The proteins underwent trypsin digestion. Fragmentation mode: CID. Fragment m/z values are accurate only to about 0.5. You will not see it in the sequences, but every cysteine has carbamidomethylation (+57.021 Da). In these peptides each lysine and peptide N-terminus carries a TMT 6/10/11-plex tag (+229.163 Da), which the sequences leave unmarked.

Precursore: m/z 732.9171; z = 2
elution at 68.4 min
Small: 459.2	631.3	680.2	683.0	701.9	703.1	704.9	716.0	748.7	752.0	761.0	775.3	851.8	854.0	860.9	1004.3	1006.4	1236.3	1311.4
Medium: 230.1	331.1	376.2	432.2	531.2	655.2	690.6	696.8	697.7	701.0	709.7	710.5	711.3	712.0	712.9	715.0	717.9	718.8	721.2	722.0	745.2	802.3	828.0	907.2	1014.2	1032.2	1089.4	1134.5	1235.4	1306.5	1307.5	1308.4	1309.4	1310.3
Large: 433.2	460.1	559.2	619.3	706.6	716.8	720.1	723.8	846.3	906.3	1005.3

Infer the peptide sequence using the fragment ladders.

Precursor at m/z 732.9171 and 2+, hence neutral mass 1463.820 Da.

y series (read from the C-terminus; start 19.018, water plus a proton):
y1 376.2: +357.2 = K(+229.16)
y2 433.2: +57.0 = G
y3 619.3: +186.1 = W
y4 720.1: +100.8 = T
y5 906.3: +186.2 = W
y6 1005.3: +99.0 = V
y7 1134.5: +129.2 = E
Last y ion to whole peptide (MH+): 330.3 = T with the terminal +229.16

b ions read from the N-terminal end; the starting point is a proton (1.007):
b1 331.1: +330.1 = T with the terminal +229.16
b2 460.1: +129.0 = E
b3 559.2: +99.1 = V
b4 745.2: +186.0 = W
b5 846.3: +101.1 = T
b6 1032.2: +185.9 = W
b7 1089.4: +57.2 = G
Between the last b ion and the whole peptide (MH+ - H2O): 357.4 = K(+229.16)

Matched peptide: TEVWTWGK. Calculated mass: 1463.818 Da.

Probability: 99%
Explained peaks:
m/z 331.1: b1
m/z 376.2: y1
m/z 432.2: a2
m/z 433.2: y2
m/z 460.1: b2
m/z 531.2: a3
m/z 559.2: b3
m/z 619.3: y3
m/z 720.1: y4
m/z 721.2: y4 iso1
m/z 723.8: precursor-H2O++
m/z 745.2: b4
m/z 846.3: b5
m/z 906.3: y5
m/z 907.2: y5 iso1
m/z 1004.3: a6
m/z 1005.3: y6
m/z 1006.4: y6 iso1
m/z 1032.2: b6
m/z 1089.4: b7
m/z 1134.5: y7